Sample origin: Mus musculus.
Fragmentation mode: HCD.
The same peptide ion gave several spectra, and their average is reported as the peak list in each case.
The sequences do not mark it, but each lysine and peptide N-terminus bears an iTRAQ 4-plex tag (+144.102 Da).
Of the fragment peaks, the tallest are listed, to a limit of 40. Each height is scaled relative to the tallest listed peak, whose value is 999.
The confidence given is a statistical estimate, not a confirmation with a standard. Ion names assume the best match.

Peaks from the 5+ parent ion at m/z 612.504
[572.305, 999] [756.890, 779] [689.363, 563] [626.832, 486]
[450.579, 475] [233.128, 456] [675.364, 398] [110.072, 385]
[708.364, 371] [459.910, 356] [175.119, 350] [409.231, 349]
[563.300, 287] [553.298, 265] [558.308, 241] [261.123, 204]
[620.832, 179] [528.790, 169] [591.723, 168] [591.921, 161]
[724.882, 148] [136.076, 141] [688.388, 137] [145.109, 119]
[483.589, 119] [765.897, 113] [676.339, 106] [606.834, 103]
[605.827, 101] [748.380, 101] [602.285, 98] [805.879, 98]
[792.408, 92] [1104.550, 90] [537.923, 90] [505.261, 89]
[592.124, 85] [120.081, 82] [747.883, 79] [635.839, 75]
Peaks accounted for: 175.119 -> y1+ +R, 409.231 -> y3+ +PH, 602.285 -> y10++, 805.879 -> y13++ +PYF, 528.790 -> b8++, 572.305 -> b9++ +S, 620.832 -> b10++ +P, 459.910 -> b11+++ +H, 724.882 -> b12++ +A, 483.589 -> b12+++, 688.388 -> y6-H3PO4+, 553.298 -> y10-H3PO4++, 626.832 -> y11-H3PO4++, 708.364 -> y12-H3PO4++, 756.890 -> y13-H3PO4++, 792.408 -> y14-H3PO4++, 563.300 -> b9-H2O++, 233.128 -> internal-PY-CO, 261.123 -> internal-PY, 110.072 -> immonium H, 120.081 -> immonium F, 136.076 -> immonium Y, 145.109 -> intact tag
Best hit: LSSAWRPNSPHAPYFSSSRPLS(+79.97)PHR - 0.95
Share of listed intensity explained: 69%; Cleavages seen: 8 of 24; Protein's organism: Mus musculus